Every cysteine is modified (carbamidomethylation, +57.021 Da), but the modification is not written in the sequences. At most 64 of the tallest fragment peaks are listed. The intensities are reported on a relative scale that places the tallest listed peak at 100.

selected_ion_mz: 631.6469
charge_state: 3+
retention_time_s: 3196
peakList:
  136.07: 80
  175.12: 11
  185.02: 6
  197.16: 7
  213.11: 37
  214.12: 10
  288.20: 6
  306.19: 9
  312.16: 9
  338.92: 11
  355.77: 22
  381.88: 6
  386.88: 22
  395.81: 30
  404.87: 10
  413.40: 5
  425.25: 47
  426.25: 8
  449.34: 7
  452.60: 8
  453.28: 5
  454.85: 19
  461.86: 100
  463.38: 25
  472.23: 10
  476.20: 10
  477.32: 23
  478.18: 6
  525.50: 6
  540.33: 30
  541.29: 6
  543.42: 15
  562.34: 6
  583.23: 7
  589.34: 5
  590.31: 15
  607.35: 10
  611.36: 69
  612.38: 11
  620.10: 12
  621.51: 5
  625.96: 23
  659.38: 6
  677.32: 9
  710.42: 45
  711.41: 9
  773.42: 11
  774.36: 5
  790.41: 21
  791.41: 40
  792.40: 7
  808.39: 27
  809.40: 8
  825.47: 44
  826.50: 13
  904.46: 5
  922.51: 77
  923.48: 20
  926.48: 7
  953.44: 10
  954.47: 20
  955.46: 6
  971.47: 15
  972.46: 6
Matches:
1. QLDHLSNYPDVADHLR [very high]
Precursor mass error: +0.6 ppm | Intensity explained: 78% | Bonds covered: 10 of 15 | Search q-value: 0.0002 | Order taken from the database: Q1-L5, S6-N7
Identified fragments: y8++ 461.86, imm Y 136.07, y8 922.51, y5 611.36, y3 425.25, y6 710.42, y7 825.47, b7-NH3 791.41, y3++ 213.11, y4 540.33, b7 808.39, b8-H2O++ or b4-NH3 477.32, precursor-H2O+++ 625.96, y6++ 355.77, b7-H2O 790.41, y8 13C 923.48, b8-NH3 954.47, b8 971.47, b5-NH3 590.31, y9++ 543.42, y5 13C 612.38, y1 175.12, b8-H2O 953.44, b4-H2O 476.20, b5 607.35, b7++ 404.87, y6 13C 711.41, b12++ or b6-NH3 677.32, y5++ 306.19, b7 13C 809.40, y3 13C 426.25, b7-NH3 13C 792.40, b8-NH3 13C 955.46, y2 288.20, b8 13C 972.46, y4 13C 541.29, y8-H2O 904.46, y7++ 413.40

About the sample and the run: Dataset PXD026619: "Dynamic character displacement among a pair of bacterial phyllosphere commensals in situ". The study covers Rhizobium sp. Leaf68 and Sphingomonas sp. Leaf257. The peptides result from digestion with trypsin. Instrument: Orbitrap Fusion (fragmentation by HCD). MS2 resolution: low (0.5 m/z tolerance).